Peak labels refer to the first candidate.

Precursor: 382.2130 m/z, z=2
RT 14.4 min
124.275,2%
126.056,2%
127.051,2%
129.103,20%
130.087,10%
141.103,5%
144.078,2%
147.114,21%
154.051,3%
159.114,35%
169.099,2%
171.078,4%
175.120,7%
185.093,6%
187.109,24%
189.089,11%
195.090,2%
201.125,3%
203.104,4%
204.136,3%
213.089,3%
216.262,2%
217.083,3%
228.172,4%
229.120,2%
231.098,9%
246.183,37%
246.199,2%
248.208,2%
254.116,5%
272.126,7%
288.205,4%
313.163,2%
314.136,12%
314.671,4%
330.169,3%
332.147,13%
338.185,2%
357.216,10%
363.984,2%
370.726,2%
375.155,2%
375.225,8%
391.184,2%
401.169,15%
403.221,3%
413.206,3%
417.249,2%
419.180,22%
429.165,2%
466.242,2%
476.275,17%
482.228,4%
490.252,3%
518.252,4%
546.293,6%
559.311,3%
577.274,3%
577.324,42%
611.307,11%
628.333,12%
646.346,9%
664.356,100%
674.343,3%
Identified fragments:
* 147.114 = y1 +K
* 246.183 = y2 +V
* 375.225 = y3 +E
* 476.275 = y4 +T
* 577.324 = y5 +T
* 664.356 = y6 +S
* 187.109 = b2 +VS
* 518.252 = b5 +TTE
* 129.103 = y1-H2O
* 130.087 = y1-NH3
* 228.172 = y2-H2O
* 357.216 = y3-H2O
* 559.311 = y5-H2O
* 646.346 = y6-H2O
* 169.099 = b2-H2O
* 159.114 = a2
* 490.252 = a5
* 171.078 = int(ST-H2O)
* 185.093 = int(TT-H2O)
* 189.089 = int(ST)
* 201.125 = int(EV-CO)
* 203.104 = int(TT)
* 213.089 = int(TE-H2O)
* 229.120 = int(EV)
* 231.098 = int(TE)
* 314.136 = int(TTE-H2O)
* 330.169 = int(TEV)
* 332.147 = int(TTE)
* 419.180 = int(STTE)
Shortlist:
1. VSTTEVK - 99%
Mods: none
Elemental formula: C32H58N8O13
Theoretical neutral mass: 762.4123 Da
Cleavages seen: 6 of 6
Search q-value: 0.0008
Source protein: SWI/SNF-related matrix-associated actin-dependent regulator of chromatin subfamily E member 1-like isoform X1 (LOC113500358, A0A7E5W8B8)
Species: Trichoplusia ni
Measured neutral mass: 762.411 Da

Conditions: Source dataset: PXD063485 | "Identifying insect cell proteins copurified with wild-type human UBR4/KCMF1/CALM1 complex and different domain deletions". The sample originates from Trichoplusia ni. Sample conditions: strain: High Five cells; material: purified recombinant human UBR4/KCMF1/CALM1 complex with copurified insect proteins; extract: HisTrap affinity and size-exclusion purification. Proteins were subjected to digestion with trypsin. Fragmentation by HCD; spectra measured on Orbitrap Exploris 480.